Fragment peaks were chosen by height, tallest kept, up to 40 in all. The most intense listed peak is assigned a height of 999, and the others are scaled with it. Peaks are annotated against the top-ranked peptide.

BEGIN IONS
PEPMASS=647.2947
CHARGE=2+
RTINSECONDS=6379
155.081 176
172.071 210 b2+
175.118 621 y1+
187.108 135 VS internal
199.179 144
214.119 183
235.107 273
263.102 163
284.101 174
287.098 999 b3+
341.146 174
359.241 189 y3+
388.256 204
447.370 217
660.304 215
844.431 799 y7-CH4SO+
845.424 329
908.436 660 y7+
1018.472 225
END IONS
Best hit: GNDVSM(ox)WEAIR
Probability correct: 90%
Mods: oxidation on M6
Chemical formula: C54H84N16O19S
Error: -5.5 ppm
Bonds covered: 5 of 10
Source protein: DNA helicase II (uvrD, G3XD04)
Residues: 434-444
Protein's organism: Pseudomonas aeruginosa
Measured neutral mass: 1292.575 Da
Residues whose order the peaks leave open: G1-N2, S5-E8, A9-I10

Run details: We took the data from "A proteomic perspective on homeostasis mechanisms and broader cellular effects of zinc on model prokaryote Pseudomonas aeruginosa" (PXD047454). The sample was taken from Pseudomonas aeruginosa PAO1. Recorded for this sample: material: cells; medium: M9 minimal medium; time: 16 h (mid-log phase). Protease used: trypsin. Tandem mass spectra were obtained on Q Exactive.